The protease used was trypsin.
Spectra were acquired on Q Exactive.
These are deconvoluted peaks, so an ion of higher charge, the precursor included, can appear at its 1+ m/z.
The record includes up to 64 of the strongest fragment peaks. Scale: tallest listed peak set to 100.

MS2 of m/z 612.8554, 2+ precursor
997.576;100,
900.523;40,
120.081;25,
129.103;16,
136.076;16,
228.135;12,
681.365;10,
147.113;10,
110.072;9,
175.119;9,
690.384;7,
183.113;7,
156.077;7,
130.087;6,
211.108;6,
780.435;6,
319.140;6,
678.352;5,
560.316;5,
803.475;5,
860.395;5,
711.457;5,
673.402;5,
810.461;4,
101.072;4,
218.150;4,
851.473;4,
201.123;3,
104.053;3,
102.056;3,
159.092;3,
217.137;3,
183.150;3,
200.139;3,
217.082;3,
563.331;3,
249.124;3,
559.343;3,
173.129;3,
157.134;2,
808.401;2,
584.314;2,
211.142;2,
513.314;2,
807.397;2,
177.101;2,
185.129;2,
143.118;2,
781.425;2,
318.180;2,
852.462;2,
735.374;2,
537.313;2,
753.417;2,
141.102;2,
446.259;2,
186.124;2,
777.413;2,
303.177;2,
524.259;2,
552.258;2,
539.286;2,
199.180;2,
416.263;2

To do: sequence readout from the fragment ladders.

The precursor has m/z 612.8554 and charge 2+, which gives a neutral mass of 1223.696 Da.

y ladder as read from the C-terminus, with water plus a proton (19.018) as the base:
y1 147.113: +128.095 = K
y2 218.150: +71.037 = A
y4 446.259: +228.109 = possibly D + L/I, or E + V, or M + P
y5 559.343: +113.084 = L/I
y6 690.384: +131.041 = M
y7 803.475: +113.091 = L/I
y8 900.523: +97.048 = P
y9 997.576: +97.053 = P
End of the y ladder to MH+: 227.13 = possibly A + R, or L/I + N, or Q + V

So far the sequence reads <227.13>PPLML<228.109>AK, with masses in place of the unread parts. L is written for L/I.

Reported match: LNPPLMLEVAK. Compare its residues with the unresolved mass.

Gap 227.13 -> LN (227.127)
Gap 228.109 -> EV (228.111)
Peptide mass: 1223.695 Da (calculated).

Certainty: 0.99
What each peak is:
- y1+, 147.113
- y2+, 218.150
- y4+, 446.259
- y5+, 559.343
- y6+, 690.384
- y7+, 803.475
- y8+, 900.523
- y9+, 997.576
- b2+, 228.135
- y1-H2O+, 129.103
- y1-NH3+, 130.087
- y2-NH3+, 201.123
- b2-NH3+, 211.108
- a2+, 200.139
- int PL-CO, 183.150
- int PL, 211.142
- int PLMLE, 584.314
- int PPLMLE, 681.365
- E immonium, 102.056
- M immonium, 104.053